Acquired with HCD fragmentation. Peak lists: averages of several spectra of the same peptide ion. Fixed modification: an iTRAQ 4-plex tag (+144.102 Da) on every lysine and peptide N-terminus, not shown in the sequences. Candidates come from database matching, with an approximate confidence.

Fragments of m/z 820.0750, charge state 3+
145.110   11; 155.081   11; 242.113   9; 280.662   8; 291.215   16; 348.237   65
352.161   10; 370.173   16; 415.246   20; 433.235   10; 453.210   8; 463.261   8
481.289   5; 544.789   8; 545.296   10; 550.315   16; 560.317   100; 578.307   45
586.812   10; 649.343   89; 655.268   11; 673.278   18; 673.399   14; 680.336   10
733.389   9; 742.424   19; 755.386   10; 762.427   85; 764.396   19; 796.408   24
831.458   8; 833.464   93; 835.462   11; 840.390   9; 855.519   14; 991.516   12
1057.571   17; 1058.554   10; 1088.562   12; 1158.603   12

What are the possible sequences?
1. GVNYALAPGSQTSDLS[+79.9663]LPDGK (high)

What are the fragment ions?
{"145.110": "whole tag", "155.081": "int PG", "242.113": "int PGS", "280.662": "y(4)²⁺", "291.215": "y(1)", "348.237": "y(2)", "370.173": "int PGSQ", "415.246": "b(3)", "463.261": "y(3)", "550.315": "a(4)", "560.317": "y(4)", "578.307": "b(4)", "649.343": "b(5)", "673.399": "y(5)", "742.424": "y(6)-H3PO4", "762.427": "b(6)", "764.396": "y(14)-H3PO4²⁺", "833.464": "b(7)", "1158.603": "y(10)-H3PO4"}